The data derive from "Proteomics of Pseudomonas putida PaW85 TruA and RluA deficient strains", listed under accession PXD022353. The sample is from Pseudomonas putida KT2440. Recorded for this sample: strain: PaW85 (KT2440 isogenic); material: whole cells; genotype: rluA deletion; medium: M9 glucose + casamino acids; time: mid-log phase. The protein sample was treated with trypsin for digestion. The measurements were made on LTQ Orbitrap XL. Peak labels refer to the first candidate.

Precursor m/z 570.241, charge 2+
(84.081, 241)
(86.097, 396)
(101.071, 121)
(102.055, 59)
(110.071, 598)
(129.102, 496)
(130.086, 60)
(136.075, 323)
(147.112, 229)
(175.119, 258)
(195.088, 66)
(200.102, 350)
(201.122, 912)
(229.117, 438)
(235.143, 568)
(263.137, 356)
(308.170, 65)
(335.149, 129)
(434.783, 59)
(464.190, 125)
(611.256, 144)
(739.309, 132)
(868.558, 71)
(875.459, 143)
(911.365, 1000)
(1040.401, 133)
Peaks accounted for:
mz,ion
175.12,y1 +R
335.15,y2 +C[Carbamidomethyl]
464.19,y3 +E
611.26,y4 +F
739.31,y5 +Q
911.37,y7 +GD
1040.40,y8 +E
229.12,b2 +VE
201.12,a2
101.07,Q immonium
102.06,E immonium
Proposed sequence: VEGDQFEC[Carbamidomethyl]R
P(correct): 99%
Also possible: none
Modified residues: carbamidomethylation on C8; Molecular formula: C46H70N14O18S; Monoisotopic mass: 1138.4713 Da; Share of listed intensity explained: 46%; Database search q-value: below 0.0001; Taxon: Pseudomonas putida; Precursor neutral mass: 1138.467 Da; Order not shown by the fragments: G3-D4